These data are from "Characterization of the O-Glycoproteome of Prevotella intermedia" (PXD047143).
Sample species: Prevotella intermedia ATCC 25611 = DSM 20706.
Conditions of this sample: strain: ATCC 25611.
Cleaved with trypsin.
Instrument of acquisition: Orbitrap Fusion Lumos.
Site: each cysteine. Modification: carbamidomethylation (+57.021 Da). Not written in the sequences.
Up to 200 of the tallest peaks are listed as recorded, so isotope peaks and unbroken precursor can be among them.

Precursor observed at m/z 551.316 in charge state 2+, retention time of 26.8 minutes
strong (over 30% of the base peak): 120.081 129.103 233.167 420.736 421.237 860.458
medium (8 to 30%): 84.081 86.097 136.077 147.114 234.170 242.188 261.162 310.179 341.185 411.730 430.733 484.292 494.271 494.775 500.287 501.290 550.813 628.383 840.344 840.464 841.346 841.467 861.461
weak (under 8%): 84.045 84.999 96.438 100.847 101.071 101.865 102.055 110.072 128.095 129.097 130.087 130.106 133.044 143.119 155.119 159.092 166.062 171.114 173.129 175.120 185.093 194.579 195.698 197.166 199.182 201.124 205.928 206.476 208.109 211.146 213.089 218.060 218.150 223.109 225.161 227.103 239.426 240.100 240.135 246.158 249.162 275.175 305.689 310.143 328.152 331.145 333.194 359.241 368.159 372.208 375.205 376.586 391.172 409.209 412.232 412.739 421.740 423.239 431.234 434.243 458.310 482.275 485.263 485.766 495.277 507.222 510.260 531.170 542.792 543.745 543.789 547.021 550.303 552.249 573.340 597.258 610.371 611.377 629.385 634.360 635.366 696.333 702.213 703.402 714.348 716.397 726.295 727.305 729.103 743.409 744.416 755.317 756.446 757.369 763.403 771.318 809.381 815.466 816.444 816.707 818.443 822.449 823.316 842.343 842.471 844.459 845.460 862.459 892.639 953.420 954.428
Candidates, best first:
  LKPETVTWK (confidence 98%)
Mods: none
Elemental formula: C52H84N12O14
Monoisotopic mass: 1100.6230 Da
Explained intensity: 31%
Cleavages seen: 6 of 8
Precursor neutral mass: 1100.617 Da
Order not shown by the fragments: L1-K2, T5-V6
Ions assigned: 129.103 y1-H2O, 860.458 y7, 86.097 immonium L/I, 861.461 y7 M+1, 430.733 y7^2, 147.114 y1, 242.188 b2, 84.081 immonium K-NH3, 431.234 y7^2 M+1, 130.087 y1-NH3, 434.243 y3, 634.360 y5, 763.403 y6, 130.106 y1-H2O M+1, 862.459 y7 M+2, 225.161 b2-NH3, 102.055 immonium E, 333.194 y2, 84.045 immonium E-H2O, 635.366 y5 M+1, 159.092 immonium W
Looks chimeric with: FINEGDDYK (2+), giving 261.162 b2, 310.179 y2, 375.205 b3, 597.258 y5, 726.295 y6, 840.344 y7